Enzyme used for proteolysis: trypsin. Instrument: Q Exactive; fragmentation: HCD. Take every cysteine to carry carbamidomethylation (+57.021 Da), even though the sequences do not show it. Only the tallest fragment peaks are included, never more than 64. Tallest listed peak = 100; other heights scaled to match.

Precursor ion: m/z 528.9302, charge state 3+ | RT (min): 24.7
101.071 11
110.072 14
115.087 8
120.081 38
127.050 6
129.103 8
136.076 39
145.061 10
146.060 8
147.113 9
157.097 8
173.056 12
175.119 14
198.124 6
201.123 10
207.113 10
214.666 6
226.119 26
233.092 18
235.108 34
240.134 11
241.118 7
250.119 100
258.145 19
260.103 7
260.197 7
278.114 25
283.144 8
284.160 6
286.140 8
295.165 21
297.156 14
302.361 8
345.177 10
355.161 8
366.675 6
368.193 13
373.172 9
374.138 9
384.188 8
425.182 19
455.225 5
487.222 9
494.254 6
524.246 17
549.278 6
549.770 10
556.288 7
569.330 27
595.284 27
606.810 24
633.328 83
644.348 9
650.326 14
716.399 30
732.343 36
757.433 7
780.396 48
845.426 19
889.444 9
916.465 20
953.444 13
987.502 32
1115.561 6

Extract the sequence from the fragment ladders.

Precursor at m/z 528.9302 and 3+, hence neutral mass 1583.769 Da.

y series, read from the C-terminus, beginning at water plus a proton (19.018):
y1 175.119: +156.101 = R
y ion 524.246: +349.127 = a gap (could be W + Y, in either order)
y ion 595.284: +71.038 = A
y ion 732.343: +137.059 = H
y ion 845.426: +113.083 = L/I
y ion 916.465: +71.039 = A
y ion 987.502: +71.037 = A
y ion 1115.561: +128.059 = Q
Whole peptide (MH+) minus the last y ion: 469.22 = a stretch that the mass alone does not identify

b ladder, read from the N-terminal end, beginning with a proton (1.007):
b2 173.056: +172.049 = a gap (could be D + G, in either order)
b3 286.140: +113.084 = L/I
b4 373.172: +87.032 = S

From b 373.172, y 1115.561 and the neutral mass: 97.05 = P

Sequence with mass gaps: [gap 172.049]LSPQAALHA[gap 349.127]R. L stands for leucine or isoleucine, which have the same mass.

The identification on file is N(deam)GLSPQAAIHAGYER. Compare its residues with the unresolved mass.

Gap 172.049 -> N(deam)G (172.048)
Gap 349.127 -> GYE (349.127)
The peptide's calculated mass is 1583.769 Da.

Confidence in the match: 0.95
Interpreted peaks: 175.119 -> y1, 524.246 -> y4, 595.284 -> y5, 732.343 -> y6, 366.675 -> y6++, 845.426 -> y7, 916.465 -> y8, 987.502 -> y9, 494.254 -> y9++, 1115.561 -> y10, 606.810 -> y11++, 650.326 -> y12++, 173.056 -> b2, 286.140 -> b3, 373.172 -> b4, 549.278 -> y10-H2O++, 549.770 -> y10-NH3++, 355.161 -> b4-H2O, 145.061 -> a2, 258.145 -> a3, 345.177 -> a4, 297.156 -> int. PQA, 368.193 -> int. PQAA, 384.188 -> int. SPQA, 101.071 -> imm(Q), 110.072 -> imm(H), 136.076 -> imm(Y)